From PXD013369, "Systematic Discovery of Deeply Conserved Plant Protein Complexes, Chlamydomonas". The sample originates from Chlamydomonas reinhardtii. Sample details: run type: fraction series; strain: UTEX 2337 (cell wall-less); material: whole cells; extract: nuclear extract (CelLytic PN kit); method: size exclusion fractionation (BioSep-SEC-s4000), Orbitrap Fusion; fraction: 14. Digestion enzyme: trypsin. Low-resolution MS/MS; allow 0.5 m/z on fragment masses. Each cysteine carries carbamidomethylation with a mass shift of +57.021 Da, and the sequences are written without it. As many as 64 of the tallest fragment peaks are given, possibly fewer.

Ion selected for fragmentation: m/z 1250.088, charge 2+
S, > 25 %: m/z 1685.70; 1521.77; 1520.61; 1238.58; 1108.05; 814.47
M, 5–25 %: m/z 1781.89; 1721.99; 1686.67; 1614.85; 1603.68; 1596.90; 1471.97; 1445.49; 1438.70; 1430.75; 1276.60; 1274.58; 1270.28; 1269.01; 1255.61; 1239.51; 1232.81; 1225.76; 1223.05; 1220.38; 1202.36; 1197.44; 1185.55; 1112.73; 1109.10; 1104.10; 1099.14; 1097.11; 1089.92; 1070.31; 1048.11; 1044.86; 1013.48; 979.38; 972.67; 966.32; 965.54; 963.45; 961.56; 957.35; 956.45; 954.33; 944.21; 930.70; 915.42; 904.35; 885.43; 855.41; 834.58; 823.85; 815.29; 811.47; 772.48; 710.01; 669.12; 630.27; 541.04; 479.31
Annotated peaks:
814.47 → y10
885.43 → y11
956.45 → y12
1013.48 → y13
1238.58 → y16
1520.61 → y20
834.58 → y21^2
1781.89 → y23
1048.11 → y28^2
979.38 → b11
1614.85 → b20
1685.70 → b21
1596.90 → b20-H2O
630.27 → y8 or b7-NH3
1239.51 → y16 iso1
1521.77 → y20 iso1
1686.67 → b21 iso1
ID: LYQGGAGAGGM[Oxidation]PGGAPGAGAAPSGGSGAGPK
Posterior probability: 90%
Matched intensity: 41%
From protein: Uncharacterized protein (CHLRE_08g372100v5, A8JEU4)
Species: Chlamydomonas reinhardtii
Observed mass: 2498.161 Da